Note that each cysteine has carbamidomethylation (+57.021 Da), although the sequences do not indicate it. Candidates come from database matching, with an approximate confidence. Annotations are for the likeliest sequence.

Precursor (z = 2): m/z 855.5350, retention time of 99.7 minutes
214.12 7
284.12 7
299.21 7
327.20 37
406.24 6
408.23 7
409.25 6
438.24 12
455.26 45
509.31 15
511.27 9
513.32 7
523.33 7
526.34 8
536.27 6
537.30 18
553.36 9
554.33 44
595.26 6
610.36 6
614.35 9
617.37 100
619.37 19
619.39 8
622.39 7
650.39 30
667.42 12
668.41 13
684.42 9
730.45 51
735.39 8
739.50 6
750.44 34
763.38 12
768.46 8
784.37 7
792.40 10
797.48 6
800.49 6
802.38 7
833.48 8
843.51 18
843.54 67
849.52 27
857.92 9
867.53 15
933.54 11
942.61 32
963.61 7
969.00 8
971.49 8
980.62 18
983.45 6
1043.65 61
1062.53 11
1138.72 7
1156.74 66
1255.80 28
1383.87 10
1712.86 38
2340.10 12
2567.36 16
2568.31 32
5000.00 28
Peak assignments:
b2: 214.12
a3: 299.21
b3: 327.20
b4-NH3: 438.24
b4: 455.26
y9-H2O++: 513.32
a5: 526.34
b5-NH3: 537.30
b5: 554.33
y5: 617.37
y11-H2O++: 619.39
b6-NH3: 650.39
b6: 667.42
y6: 730.45
b7-H2O: 750.44
b7: 768.46
y7: 843.54
b8-H2O: 849.52
b8: 867.53
y8: 942.61
b9: 980.62
y9: 1043.65
y10-H2O: 1138.72
y10: 1156.74
y11: 1255.80
y12: 1383.87
Top candidate: NVLQVLTVLLPIYPK [0.99]
Calculated monoisotopic mass: 1709.0491 Da
Precursor mass error: +3.7 ppm
Share of listed intensity explained: 64%

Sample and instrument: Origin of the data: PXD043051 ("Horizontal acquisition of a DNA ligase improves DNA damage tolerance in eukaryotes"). Taxon: Adineta vaga. Experimental condition: material: whole animal soluble protein extract. Peptides were generated by digestion with trypsin. Instrument = timsTOF Pro.